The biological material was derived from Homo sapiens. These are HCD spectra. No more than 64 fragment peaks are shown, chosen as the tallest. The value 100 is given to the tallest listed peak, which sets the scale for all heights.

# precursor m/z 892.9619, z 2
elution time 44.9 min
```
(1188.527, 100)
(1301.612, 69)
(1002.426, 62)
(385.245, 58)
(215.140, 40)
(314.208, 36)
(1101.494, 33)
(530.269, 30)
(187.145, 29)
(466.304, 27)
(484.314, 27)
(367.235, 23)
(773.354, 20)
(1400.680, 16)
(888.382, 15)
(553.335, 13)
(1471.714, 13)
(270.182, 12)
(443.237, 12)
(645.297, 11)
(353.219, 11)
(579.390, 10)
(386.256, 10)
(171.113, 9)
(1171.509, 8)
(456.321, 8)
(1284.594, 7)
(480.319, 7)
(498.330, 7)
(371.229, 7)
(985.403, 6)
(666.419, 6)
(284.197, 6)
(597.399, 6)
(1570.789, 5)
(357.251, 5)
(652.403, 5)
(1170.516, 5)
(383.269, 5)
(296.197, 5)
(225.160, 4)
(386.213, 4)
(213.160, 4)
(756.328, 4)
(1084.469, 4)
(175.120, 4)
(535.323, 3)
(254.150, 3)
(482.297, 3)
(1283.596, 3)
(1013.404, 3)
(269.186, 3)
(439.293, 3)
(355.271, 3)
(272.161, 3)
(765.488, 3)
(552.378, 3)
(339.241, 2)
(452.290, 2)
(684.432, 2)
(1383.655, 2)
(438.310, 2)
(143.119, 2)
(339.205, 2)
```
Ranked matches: {"TIVAVLSVNDQDSGPNR": "99%"}
Mass error: +1.6 ppm; Backbone bonds with an ion: 14 of 16; Protein: Protocadherin alpha-C2 (PCDHAC2, Q9Y5I4); Taxon: Homo sapiens
Peaks accounted for: 143.119 [internal VA-28] | 171.113 [internal VA] | 175.120 [y1] | 187.145 [a2] | 213.160 [internal IV] | 215.140 [b2] | 270.182 [internal VAV] | 284.197 [internal IVA] | 296.197 [b3-18] | 314.208 [b3] | 357.251 [a4] | 367.235 [b4-18] | 371.229 [internal AVLS] | 383.269 [internal IVAV] | 385.245 [b4] | 386.213 [y3] | 443.237 [y4] | 456.321 [a5] | 466.304 [b5-18] | 484.314 [b5] | 530.269 [y5] | 579.390 [b6-18] | 597.399 [b6] | 645.297 [y6] | 666.419 [b7-18] | 684.432 [b7] | 756.328 [y7-17] | 765.488 [b8-18] | 773.354 [y7] | 888.382 [y8] | 985.403 [y9-17] | 1002.426 [y9] | 1084.469 [y10-17] | 1101.494 [y10] | 1170.516 [y11-18] | 1171.509 [y11-17] | 1188.527 [y11] | 1283.596 [y12-18] | 1284.594 [y12-17] | 1301.612 [y12] | 1383.655 [y13-17] | 1400.680 [y13] | 1471.714 [y14] | 1570.789 [y15]